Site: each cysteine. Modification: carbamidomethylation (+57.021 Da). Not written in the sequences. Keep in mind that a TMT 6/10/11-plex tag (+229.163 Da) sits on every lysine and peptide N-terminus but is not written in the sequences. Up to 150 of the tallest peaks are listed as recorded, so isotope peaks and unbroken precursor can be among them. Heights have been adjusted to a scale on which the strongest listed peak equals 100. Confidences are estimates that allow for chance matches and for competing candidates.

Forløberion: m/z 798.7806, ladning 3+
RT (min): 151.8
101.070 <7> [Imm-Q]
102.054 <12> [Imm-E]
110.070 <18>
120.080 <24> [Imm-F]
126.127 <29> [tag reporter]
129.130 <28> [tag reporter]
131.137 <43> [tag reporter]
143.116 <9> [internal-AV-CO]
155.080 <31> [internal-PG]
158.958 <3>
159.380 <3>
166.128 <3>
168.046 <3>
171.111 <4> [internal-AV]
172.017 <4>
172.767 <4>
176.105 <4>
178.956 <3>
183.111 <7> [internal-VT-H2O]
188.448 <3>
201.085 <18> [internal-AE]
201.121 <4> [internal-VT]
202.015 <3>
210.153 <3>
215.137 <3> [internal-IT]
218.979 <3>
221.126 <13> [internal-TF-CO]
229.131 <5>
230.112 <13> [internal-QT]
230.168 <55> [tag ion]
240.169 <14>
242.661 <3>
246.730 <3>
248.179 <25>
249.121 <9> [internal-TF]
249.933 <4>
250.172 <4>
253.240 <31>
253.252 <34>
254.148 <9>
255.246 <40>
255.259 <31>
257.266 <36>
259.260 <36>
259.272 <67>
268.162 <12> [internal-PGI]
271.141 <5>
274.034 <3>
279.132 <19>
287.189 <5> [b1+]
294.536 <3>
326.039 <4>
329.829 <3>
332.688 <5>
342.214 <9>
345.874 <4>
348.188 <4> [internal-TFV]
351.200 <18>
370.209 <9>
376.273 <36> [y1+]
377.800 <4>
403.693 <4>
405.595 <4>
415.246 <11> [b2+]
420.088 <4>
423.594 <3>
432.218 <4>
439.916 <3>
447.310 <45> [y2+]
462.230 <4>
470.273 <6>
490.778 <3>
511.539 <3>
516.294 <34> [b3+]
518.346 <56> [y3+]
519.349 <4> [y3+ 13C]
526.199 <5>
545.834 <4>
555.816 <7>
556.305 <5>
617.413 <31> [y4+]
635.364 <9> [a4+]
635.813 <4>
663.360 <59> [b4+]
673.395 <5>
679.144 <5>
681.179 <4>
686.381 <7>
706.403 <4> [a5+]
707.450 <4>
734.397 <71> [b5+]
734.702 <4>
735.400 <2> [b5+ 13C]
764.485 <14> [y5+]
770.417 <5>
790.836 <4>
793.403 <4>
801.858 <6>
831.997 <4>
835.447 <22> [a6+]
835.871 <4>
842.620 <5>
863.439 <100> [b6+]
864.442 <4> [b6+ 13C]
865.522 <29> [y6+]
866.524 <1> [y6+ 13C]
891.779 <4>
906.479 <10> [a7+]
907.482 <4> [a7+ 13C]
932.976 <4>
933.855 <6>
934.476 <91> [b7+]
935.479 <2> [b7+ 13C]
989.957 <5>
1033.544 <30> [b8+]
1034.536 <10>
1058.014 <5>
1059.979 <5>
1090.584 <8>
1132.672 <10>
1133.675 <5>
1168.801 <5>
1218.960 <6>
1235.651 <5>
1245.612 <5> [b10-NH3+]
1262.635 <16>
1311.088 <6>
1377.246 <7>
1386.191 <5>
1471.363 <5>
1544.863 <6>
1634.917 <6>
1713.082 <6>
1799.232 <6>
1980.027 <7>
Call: GQTFAEAVTQPGITFVAAK 99%
Mods: only the fixed ones
Monoisotopic mass: 2393.3360 Da
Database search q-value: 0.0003
Source protein: Cathepsin D (MGAL_10B023626, A0A8B6D4C8)

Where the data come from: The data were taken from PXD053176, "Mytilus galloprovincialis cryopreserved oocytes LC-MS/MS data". The sample under study is from Mytilus galloprovincialis. The sample: material: oocytes; multiplexed conditions: seawater control, DMSO 1.5 M, ethylene glycol 1.5 M, each cryoprotectant with flash freezing or monitored slow freezing; fraction: 7. For digestion, trypsin was used. The spectra were recorded on LTQ Orbitrap Elite.